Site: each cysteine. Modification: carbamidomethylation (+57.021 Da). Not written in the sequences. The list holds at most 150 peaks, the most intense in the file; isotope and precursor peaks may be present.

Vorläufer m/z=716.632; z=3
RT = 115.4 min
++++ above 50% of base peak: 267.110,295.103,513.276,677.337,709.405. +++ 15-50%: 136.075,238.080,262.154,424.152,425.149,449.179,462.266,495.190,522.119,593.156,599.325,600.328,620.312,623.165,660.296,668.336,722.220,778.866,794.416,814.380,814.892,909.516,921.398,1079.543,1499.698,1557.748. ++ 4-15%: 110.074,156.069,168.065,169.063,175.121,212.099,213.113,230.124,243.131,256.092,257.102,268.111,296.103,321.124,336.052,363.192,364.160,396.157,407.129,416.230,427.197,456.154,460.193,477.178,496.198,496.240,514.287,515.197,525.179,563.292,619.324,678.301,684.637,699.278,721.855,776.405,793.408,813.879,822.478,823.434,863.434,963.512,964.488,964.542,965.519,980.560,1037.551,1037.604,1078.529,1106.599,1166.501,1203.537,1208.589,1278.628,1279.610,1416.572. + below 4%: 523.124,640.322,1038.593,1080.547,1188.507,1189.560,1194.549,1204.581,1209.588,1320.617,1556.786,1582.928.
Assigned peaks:
mz,ion
295.103,b(4)-H3PO4
424.152,b(5)-H3PO4
522.119,b(5)
599.325,y(5)
136.075,imm Y
495.190,b(6)-H3PO4
238.080,b(3)-H3PO4
462.266,y(4)
262.154,y(2)
593.156,b(6)
600.328,y(5) iso1
793.408,y(7)
363.192,y(3)
813.879,y(16)²⁺
963.512,y(9)
1278.628,y(12)
336.052,b(3)
1078.529,y(10)
175.121,y(1)
169.063,b(2)
110.074,imm H
496.198,b(6)-H3PO4 iso1
1189.560,y(11)-H2O
523.124,b(5) iso1
Best hit: [Gln->pyro-Glu]-QGS[Phospho]GEAGGYAEDGIGHHVTSR (secure)
PTMs: cyclisation to pyroglutamate on the N-terminus and phosphorylation on S3
Bond coverage: 13 of 20
Order not fixed by the main ion series: Q1-G2, G4-E5, G7-Y9, A10-E11, G13-I14, G15-H16

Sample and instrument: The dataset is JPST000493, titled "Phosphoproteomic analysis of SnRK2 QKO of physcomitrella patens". The sample: organism: Physcomitrella patens. Digestion of the proteins employed trypsin. The mass spectrometer was TripleTOF 5600.